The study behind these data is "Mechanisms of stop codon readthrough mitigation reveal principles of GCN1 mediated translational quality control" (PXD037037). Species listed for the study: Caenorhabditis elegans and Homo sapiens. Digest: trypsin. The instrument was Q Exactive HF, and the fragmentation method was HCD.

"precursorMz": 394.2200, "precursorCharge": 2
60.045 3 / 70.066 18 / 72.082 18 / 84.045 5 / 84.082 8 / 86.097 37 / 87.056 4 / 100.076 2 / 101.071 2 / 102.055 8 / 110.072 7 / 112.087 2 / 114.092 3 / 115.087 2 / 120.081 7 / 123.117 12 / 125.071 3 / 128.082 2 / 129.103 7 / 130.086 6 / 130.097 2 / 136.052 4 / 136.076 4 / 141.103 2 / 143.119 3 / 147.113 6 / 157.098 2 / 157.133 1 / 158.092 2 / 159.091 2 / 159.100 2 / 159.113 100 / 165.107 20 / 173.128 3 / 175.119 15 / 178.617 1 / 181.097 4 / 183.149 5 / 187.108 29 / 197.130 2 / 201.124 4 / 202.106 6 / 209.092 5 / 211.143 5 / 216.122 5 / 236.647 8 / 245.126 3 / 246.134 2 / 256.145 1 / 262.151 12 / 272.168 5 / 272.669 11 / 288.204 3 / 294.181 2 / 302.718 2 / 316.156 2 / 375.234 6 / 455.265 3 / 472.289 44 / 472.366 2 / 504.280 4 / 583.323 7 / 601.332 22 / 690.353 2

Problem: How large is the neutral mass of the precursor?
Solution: By the relation M = (m/z − 1.00728) × 2, M is 786.425 Da.

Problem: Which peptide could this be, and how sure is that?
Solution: VSPESIR - 95%

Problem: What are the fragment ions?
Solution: 60.045 is imm(S), 70.066 is imm(P), 72.082 is imm(V), 84.045 is imm(E-H2O), 86.097 is imm(L/I), 102.055 is imm(E), 112.087 is imm(R-NH3), 158.092 is y1-NH3, 159.113 is a2, 173.128 is SI-CO internal, 175.119 is y1, 187.108 is b2, 201.124 is SI internal, 288.204 is y2, 375.234 is y3, 504.280 is y4, 583.323 is y5-H2O, 601.332 is y5

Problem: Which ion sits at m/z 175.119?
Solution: m/z 175.119 is identified as y1, representing the last residue (R), charge 1+.